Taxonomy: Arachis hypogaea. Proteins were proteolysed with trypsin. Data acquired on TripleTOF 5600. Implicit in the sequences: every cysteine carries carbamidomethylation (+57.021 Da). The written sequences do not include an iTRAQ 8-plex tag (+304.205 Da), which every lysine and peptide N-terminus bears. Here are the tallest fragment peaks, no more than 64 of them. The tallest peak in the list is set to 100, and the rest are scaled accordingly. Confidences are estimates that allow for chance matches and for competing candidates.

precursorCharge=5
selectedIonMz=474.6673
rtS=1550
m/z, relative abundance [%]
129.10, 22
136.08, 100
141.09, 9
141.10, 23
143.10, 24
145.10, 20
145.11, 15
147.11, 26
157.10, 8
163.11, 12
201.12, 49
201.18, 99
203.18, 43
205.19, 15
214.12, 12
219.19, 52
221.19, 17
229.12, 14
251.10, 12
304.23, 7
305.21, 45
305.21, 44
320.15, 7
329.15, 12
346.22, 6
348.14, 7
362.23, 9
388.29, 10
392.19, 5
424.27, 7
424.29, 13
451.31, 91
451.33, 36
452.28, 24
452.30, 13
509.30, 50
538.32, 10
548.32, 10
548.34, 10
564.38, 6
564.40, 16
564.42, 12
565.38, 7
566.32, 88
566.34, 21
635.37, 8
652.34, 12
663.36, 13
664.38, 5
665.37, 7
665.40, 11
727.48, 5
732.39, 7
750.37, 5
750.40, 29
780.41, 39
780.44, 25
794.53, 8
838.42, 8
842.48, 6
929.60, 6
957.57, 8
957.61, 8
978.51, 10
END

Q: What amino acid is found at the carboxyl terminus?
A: Residue: lysine (K).

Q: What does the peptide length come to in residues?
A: It contains 13 residues.

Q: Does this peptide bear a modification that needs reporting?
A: No modifications to list.

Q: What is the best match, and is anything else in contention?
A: FGGVDLSDKDYLK, 99%

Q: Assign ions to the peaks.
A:
136.08	immonium Y
305.21	cleaved tag
424.29	a1
451.31	y1
452.28	b1
509.30	b2
538.32	a3
548.32	b3-H2O
564.40	y2
566.32	b3
663.36	int DKD
665.40	b4
727.48	y3
780.41	b5
842.48	y4

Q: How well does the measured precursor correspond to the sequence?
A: Calc. m/z 474.6754, error -17.1 ppm.

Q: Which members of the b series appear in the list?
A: b1, b2, b3, b4 and b5.

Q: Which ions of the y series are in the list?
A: y1, y2, y3 and y4.